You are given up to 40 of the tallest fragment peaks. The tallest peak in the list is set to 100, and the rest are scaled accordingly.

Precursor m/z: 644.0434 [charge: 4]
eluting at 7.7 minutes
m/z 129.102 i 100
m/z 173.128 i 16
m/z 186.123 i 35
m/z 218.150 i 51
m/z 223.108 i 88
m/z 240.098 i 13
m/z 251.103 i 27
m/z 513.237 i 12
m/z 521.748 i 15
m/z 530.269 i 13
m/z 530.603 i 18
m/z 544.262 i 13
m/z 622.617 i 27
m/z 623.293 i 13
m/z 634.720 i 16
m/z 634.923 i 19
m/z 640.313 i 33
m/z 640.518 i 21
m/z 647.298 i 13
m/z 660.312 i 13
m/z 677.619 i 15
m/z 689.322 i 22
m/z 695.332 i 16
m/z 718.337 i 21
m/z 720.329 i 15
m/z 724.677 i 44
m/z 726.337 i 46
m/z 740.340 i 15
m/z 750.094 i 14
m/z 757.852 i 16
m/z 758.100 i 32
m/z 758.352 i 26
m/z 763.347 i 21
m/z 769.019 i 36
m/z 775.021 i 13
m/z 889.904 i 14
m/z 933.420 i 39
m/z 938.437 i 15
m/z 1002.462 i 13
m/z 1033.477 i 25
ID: SYEQSLSDSSSHSQDKHHEKEK, probability 60%
Peak identities:
ion	m/z
y1-18	129.102
a2	223.108
b2	251.103
y16^3	622.617
y17^3	660.312
y18^3	689.322
y20^3	775.021
y15^2	889.904
y16^2	933.420
y18^2	1033.477

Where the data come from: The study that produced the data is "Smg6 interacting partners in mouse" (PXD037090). The sample was obtained from Mus musculus. Recorded for this sample: material: chromatoid body from testis; genotype: Smg6 germ-cell conditional knockout (Ngn3-Cre); extract: DDX4 immunoprecipitation (chromatoid body isolation). Cleaved with trypsin. MS/MS on LTQ Orbitrap Elite, fragmentation by HCD.